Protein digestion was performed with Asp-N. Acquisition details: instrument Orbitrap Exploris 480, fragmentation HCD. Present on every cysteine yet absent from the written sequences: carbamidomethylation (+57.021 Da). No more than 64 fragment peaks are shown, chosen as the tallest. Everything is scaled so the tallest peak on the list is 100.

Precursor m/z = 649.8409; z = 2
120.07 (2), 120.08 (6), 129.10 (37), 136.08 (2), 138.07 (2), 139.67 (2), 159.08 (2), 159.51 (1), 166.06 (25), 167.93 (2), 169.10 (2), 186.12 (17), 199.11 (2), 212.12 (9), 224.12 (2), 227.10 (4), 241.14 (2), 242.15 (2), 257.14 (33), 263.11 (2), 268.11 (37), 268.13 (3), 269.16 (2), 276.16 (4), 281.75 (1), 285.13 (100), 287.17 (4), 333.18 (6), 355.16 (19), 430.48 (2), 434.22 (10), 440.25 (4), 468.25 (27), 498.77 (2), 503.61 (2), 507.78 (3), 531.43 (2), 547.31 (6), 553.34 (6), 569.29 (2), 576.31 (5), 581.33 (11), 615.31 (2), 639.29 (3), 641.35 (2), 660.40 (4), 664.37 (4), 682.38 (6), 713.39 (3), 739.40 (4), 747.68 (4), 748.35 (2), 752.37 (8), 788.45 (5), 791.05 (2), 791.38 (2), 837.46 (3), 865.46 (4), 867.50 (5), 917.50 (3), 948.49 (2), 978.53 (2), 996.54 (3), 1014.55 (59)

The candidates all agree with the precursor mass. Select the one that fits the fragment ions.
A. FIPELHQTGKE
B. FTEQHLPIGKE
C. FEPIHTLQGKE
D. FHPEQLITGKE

Chosen: D (FHPEQLITGKE). Series b and y, matched ions: 5 for A, 3 for B, 3 for C and 14 for D.

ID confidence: high
Assigned peaks: y2 at 276.16, y3 at 333.18, y4 at 434.22, y5 at 547.31, y6 at 660.40, y7 at 788.45, y8 at 917.50, y9 at 1014.55, y9²⁺ at 507.78, b2 at 285.13, b5 at 639.29, b6 at 752.37, b7 at 865.46, b10²⁺ at 576.31, y9-H2O at 996.54, y9-H2O²⁺ at 498.77, b8-H2O at 948.49, a2 at 257.14, a7 at 837.46, internal TG at 159.08, internal GK at 186.12, internal PE-CO at 199.11, internal PE at 227.10, internal QL at 242.15, internal TGK-H2O at 269.16, internal TGK at 287.17, internal PEQ at 355.16, internal PEQL at 468.25, internal PEQLI at 581.33, internal PEQLIT at 682.38, imm. F at 120.08